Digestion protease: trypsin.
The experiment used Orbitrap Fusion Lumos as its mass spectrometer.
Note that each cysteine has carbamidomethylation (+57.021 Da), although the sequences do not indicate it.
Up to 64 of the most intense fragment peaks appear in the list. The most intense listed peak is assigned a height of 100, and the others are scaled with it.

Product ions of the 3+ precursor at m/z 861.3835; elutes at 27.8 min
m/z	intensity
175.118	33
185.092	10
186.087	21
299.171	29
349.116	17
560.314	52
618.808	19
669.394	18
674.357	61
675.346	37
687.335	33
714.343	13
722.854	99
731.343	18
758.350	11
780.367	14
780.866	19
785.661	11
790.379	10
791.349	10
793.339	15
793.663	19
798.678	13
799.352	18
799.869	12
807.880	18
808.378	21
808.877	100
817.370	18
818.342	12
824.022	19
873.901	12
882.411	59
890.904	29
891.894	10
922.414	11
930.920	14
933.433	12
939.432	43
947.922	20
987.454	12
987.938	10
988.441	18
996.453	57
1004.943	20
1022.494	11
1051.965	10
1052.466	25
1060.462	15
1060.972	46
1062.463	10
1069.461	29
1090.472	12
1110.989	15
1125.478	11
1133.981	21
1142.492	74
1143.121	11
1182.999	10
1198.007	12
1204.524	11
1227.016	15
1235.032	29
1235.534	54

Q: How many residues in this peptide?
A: Residues: 23.

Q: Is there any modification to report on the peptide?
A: Yes; dioxidation on M4.

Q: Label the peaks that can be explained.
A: y1+ 175.12 | y5+ 560.31 | y6+ 674.36 | y9+ 933.43 | y11++ 618.81 | y12++ 687.34 | y13++ 722.85 | y14++ 780.37 | y15++ 808.88 | y16++ 882.41 | y17++ 939.43 | y18++ 996.45 | y19++ 1060.97 | y20++ 1142.49 | y22++ 1235.03 | b3+ 299.17 | b22++ 1204.52 | y13-NH3++ 714.34 | y15-H2O++ 799.87 | y16-NH3++ 873.90 | y17-NH3++ 930.92 | y18-H2O++ 987.45 | y18-NH3++ 987.94 | y19-H2O++ 1051.97 | y19-NH3++ 1052.47 | y20-NH3++ 1133.98 | y21-NH3++ 1198.01 | internal GQ 186.09 | internal GQM[+31.9898] 349.12 | y14++ M+1 780.87 | y18-NH3++ M+1 988.44 | y22++ M+1 1235.53

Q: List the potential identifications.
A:
  IGQM[+31.9898]ENNFGDAHFRGSDNGNTIR 90%

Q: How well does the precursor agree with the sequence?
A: Taking 861.3861 as the calculated m/z, the error equals -3.0 ppm.

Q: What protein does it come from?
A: Porin (Fjoh_1779, A5FJ03), residues 168 to 190.